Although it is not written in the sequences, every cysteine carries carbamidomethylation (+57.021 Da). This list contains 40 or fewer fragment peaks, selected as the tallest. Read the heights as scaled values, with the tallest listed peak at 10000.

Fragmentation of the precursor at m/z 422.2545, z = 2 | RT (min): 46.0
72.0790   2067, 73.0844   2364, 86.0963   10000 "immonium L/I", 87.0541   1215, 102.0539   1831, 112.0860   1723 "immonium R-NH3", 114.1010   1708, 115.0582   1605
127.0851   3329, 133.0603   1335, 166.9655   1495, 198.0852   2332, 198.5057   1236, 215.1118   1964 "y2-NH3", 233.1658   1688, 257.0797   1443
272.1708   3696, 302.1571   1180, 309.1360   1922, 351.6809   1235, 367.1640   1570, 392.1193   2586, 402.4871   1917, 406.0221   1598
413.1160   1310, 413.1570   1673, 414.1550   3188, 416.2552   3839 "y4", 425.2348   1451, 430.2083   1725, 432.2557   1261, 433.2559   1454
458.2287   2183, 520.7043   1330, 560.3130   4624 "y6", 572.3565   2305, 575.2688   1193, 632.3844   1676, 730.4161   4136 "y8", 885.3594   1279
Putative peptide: IGIGSALGR
Match confidence: 0.90
Formula: C36H66N12O11
Precursor mass error: -3.5 ppm
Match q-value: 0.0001
Protein: HEAT repeat containing protein (HFX_4074, I3R958)
Location: 229-237
Taxon: Haloferax mediterranei
Observed mass: 842.494 Da

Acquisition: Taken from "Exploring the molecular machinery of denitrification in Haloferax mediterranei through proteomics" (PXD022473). The biological material was derived from Haloferax mediterranei ATCC 33500. Sample details: strain: R-4 (ATCC 33500); material: membrane fraction (detergent micelles); genotype: wild type; treatment: anaerobic with 50 mM nitrate (denitrifying); time: 6 days anaerobic incubation; medium: 20% salt water with 0.5% yeast extract; extract: Triton X-100 solubilised membrane proteins; method: reversed-phase peptide LC, positive ESI QTOF, Auto MS/MS. Enzyme: trypsin. Method used for fragmentation: CID.